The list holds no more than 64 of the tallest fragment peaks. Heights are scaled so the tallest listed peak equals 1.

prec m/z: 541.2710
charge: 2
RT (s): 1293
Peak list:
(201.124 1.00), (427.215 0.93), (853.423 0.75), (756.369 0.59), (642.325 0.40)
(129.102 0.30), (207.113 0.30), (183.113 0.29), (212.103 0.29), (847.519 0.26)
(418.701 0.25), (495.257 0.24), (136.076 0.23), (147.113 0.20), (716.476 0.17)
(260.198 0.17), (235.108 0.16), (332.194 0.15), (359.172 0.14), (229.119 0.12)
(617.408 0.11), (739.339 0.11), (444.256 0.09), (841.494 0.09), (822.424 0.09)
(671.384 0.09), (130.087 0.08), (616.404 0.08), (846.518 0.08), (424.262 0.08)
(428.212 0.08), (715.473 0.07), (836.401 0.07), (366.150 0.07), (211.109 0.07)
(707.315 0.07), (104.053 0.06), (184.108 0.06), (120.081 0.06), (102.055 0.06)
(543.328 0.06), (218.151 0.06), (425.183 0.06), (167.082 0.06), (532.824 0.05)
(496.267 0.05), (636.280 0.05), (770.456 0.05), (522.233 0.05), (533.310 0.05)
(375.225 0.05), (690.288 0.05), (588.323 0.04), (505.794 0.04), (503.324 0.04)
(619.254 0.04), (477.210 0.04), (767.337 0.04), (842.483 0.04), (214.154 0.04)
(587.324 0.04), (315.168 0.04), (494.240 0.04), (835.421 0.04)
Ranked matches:
1. EVPNFYNAK | near certain
PTMs: none
Chemical formula: C50H72N12O15
Backbone bonds with an ion: 7 of 8
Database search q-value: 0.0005
Species: Methanococcus maripaludis
Order taken from the database: E1-V2
Fragment ions: y1 at 147.113, y2 at 218.151, y3 at 332.194, y4 at 495.257, y5 at 642.325, y6 at 756.369, y7 at 853.423, y7 2+ at 427.215, b2 at 229.119, y1-H2O at 129.102, y1-NH3 at 130.087, y3-NH3 at 315.168, y6-NH3 at 739.339, y7-NH3 at 836.401, y7-NH3 2+ at 418.701, b2-H2O at 211.109, a1 at 102.055, a2 at 201.124, int PN-CO at 184.108, int PN at 212.103, int PNF at 359.172, int NFY at 425.183, int PNFY at 522.233, int PNFYN at 636.280, int PNFYNA at 707.315, immonium F at 120.081, immonium Y at 136.076
Probably mixed in: AYMVIKDLK (2+, m/z 540.81): b2 at 235.108, y2 at 260.198, b3 at 366.150, y3 at 375.225, y5 at 616.404, y6 at 715.473, y7 at 846.518

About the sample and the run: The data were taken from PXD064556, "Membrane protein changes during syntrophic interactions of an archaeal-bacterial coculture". The study's record names Nitratidesulfovibrio vulgaris str. Hildenborough and Methanococcus maripaludis S2. Sample conditions: treatment: monoculture; material: whole cells; medium: CCMA medium, anaerobic, 37 °C; time: stationary phase. Peptides were generated by digestion with trypsin. The peptide ions were fragmented by HCD; the mass spectrometer was Orbitrap Exploris 480.